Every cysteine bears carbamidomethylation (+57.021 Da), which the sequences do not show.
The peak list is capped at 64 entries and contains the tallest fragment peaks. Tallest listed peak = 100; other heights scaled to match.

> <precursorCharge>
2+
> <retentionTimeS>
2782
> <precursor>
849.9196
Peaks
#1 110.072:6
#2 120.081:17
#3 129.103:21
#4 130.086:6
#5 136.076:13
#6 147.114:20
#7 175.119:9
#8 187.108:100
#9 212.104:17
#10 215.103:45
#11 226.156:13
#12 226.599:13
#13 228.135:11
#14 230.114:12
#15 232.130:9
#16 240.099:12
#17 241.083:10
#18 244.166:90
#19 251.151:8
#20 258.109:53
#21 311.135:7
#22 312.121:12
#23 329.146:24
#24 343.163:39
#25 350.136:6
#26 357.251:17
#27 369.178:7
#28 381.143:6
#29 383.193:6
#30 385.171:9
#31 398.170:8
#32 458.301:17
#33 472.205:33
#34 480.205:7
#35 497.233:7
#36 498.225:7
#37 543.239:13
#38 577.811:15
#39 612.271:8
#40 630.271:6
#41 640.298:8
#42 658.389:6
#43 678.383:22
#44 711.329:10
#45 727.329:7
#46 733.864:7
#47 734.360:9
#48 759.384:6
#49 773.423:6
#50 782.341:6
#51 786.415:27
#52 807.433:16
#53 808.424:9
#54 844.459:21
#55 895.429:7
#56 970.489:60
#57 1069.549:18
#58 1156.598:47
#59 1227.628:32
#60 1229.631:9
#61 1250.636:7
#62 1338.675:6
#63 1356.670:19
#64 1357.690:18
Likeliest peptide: DVQEASVYEGYTLPK (0.99)
Bond coverage: 12 of 14
Measured neutral mass: 1697.825 Da
Ions assigned: 187.11 (a2), 244.17 (y2), 970.49 (y8), 258.11 (internal QE), 1156.60 (y10), 215.10 (b2), 343.16 (b3), 472.21 (b4), 1227.63 (y11), 329.15 (internal QEA), 678.38 (y6), 129.10 (y1-H2O), 147.11 (y1), 1356.67 (y12), 1069.55 (y9), 458.30 (y4), 357.25 (y3), 807.43 (y7), 226.16 (y2-H2O), 136.08 (immonium Y), 543.24 (b5), 230.11 (internal QE-CO), 240.10 (internal QE-H2O), 228.14 (internal VQ), 711.33 (b7-H2O), 734.36 (y13-NH3²⁺), 612.27 (b6-H2O), 733.86 (y13-H2O²⁺), 311.14 (internal QEA-H2O), 630.27 (b6), 350.14 (internal YEG), 1338.68 (y12-H2O), 130.09 (y1-NH3)

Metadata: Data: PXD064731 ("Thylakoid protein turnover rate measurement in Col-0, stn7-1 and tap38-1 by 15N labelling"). The sample under study is from Arabidopsis thaliana. Sample details: strain: Col-0; genotype: wild type; treatment: 15N metabolic labelling. The sample was digested using trypsin. The measurements used Orbitrap Exploris 240 as the mass spectrometer and HCD for fragmentation.